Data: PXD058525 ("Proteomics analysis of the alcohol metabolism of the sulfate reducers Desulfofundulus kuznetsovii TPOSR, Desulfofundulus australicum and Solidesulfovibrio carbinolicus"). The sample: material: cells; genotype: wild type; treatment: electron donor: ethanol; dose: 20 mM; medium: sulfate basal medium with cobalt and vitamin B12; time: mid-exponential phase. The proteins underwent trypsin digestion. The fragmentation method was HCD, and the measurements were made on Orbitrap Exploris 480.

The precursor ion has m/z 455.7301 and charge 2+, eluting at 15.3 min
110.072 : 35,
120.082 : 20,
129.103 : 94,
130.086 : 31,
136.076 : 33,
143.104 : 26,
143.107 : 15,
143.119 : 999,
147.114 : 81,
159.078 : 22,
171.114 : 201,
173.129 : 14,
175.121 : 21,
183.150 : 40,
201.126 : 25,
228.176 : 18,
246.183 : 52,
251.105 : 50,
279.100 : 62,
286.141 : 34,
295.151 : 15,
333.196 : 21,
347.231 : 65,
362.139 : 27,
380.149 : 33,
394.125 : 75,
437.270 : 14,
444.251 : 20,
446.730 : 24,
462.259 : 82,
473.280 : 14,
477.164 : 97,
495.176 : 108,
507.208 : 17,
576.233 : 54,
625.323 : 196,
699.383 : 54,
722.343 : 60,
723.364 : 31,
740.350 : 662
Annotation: y1 +K = 147.114, y2 +V = 246.183, y3 +T = 347.231, y4 +D = 462.259, y5 +Y = 625.323, y6 +D = 740.350, b2 +GL = 171.114, b3 +D = 286.141, y1-H2O = 129.103, y1-NH3 = 130.086, y4-H2O = 444.251, y6-H2O = 722.343, a2 = 143.119, parent-H2O²⁺ = 446.730, int. TV-CO = 173.129, int. TV = 201.126, int. DY-CO = 251.105, int. DY = 279.100, int. YDT-H2O = 362.139, int. YDT = 380.149, int. DYD = 394.125, int. DYDT = 495.176, int. LDYD = 507.208, imm Y = 136.076
Possible identities:
- GLDYDTVK: 0.90
Modifications: none | Calculated monoisotopic mass: 909.4444 Da | Explained intensity: 86% | Bonds covered: 6 of 7 | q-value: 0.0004 | Source protein: 4-hydroxy-tetrahydrodipicolinate reductase (dapB, A0A4P6HK22) | Residues: 175-182 | Neutral mass: 909.446 Da